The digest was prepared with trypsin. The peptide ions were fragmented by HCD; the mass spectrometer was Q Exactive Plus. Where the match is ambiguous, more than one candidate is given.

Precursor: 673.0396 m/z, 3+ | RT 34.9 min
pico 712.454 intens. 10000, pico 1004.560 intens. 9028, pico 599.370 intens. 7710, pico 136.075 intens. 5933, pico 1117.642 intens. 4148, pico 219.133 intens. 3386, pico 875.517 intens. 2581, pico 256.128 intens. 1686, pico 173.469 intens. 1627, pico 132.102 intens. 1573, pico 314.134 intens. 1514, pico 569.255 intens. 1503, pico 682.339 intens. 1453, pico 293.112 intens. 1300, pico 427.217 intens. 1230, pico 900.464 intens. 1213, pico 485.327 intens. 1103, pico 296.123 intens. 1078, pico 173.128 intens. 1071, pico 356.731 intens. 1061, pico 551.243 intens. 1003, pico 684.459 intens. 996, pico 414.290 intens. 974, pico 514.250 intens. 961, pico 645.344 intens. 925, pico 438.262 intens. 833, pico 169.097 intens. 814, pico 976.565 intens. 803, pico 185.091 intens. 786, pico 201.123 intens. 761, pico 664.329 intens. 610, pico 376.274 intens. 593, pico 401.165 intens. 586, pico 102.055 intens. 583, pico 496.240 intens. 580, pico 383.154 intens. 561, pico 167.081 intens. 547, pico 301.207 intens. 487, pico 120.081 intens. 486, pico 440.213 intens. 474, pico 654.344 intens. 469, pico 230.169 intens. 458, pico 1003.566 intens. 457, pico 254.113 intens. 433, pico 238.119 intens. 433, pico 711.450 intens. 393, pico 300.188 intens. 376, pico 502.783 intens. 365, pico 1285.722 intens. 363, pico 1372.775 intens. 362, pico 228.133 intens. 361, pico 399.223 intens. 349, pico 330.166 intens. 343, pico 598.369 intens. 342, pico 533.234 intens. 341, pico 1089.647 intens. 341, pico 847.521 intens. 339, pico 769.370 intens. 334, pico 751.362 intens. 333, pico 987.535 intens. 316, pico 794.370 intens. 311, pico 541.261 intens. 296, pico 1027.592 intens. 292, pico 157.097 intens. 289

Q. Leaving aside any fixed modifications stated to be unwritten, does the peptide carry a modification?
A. Yes, the following: a TMT 6/10/11-plex tag on the N-terminus.

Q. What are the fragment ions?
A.
m/z 132.102: y1 +L
m/z 219.133: y2 +S
m/z 645.344: y6
m/z 900.464: y9 +PAS
m/z 301.207: b1 +(tmt)-A
m/z 414.290: b2 +I
m/z 485.327: b3 +A
m/z 599.370: b4 +N
m/z 712.454: b5 +L
m/z 875.517: b6 +Y
m/z 1004.560: b7 +E
m/z 1117.642: b8 +L
m/z 1285.722: b10 +PA
m/z 1372.775: b11 +S
m/z 201.123: y2-H2O
m/z 987.535: b7-NH3
m/z 684.459: a5
m/z 847.521: a6
m/z 976.565: a7
m/z 1089.647: a8
m/z 157.097: SP-CO internal
m/z 167.081: SP-H2O internal
m/z 169.097: PA internal
m/z 185.091: SP internal
m/z 228.133: NL internal
m/z 238.119: PAS-H2O internal
m/z 256.128: PAS internal
m/z 293.112: YE internal
m/z 296.123: PSE-H2O internal
m/z 314.134: PSE internal
m/z 330.166: SEL internal
m/z 401.165: SPSE internal
m/z 427.217: PSEL internal
m/z 440.213: PASPS internal
m/z 514.250: PSELS internal
m/z 569.255: PASPSE internal
m/z 102.055: imm E
m/z 136.075: imm Y
m/z 230.169: whole tag

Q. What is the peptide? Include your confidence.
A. (tmt)-AIANLYELPASPSELSL [99%]